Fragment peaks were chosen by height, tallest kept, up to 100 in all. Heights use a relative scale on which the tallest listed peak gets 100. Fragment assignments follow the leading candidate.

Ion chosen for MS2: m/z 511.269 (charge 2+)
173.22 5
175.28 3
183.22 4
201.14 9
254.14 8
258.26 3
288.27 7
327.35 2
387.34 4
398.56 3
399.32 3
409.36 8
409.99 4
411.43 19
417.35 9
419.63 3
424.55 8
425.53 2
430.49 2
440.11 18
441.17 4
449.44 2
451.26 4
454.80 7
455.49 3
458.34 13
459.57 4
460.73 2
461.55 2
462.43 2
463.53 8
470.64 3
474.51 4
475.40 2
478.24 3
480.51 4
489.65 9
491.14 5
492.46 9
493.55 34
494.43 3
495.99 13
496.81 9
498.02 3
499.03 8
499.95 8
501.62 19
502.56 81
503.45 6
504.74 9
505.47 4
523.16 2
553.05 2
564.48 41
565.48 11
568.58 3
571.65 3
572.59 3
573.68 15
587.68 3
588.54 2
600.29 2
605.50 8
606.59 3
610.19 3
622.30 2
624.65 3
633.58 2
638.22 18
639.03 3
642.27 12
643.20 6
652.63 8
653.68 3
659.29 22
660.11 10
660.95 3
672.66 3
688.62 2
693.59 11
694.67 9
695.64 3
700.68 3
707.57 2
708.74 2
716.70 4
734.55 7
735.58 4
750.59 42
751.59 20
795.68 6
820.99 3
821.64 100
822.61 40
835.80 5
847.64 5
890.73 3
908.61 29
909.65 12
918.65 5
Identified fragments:
ion	m/z
a2	173.22
y1	175.28
b2-H2O	183.22
b2	201.14
y2	288.27
y7++	411.43
y3	417.35
b5	458.34
p-H2O++	502.56
y4	564.48
y4 isotope	565.48
b6	605.50
b6 isotope	606.59
y5	693.59
b7	734.55
b7 isotope	735.58
y6	750.59
y6 isotope	751.59
y7	821.64
y7 isotope	822.61
b8	847.64
y8	908.61
y8 isotope	909.65
Top hit: LSAGEFELR
How sure: confident, 99%
Mods: none
Chemical formula: C45H72N12O15
Monoisotopic mass: 1020.5240 Da
Intensity explained: 52%
Precursor neutral mass: 1020.523 Da

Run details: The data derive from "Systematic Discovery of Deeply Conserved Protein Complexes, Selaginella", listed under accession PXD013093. The sample was obtained from Selaginella moellendorffii. Recorded for this sample: run type: fraction series; material: green tissue; extract: native protein extract, size exclusion chromatography; fraction: SEC fraction 20. Proteolysis was carried out with trypsin. What were the spectra measured on? Orbitrap Fusion Lumos. Fragments were measured at unit resolution, so match them within 0.5 m/z.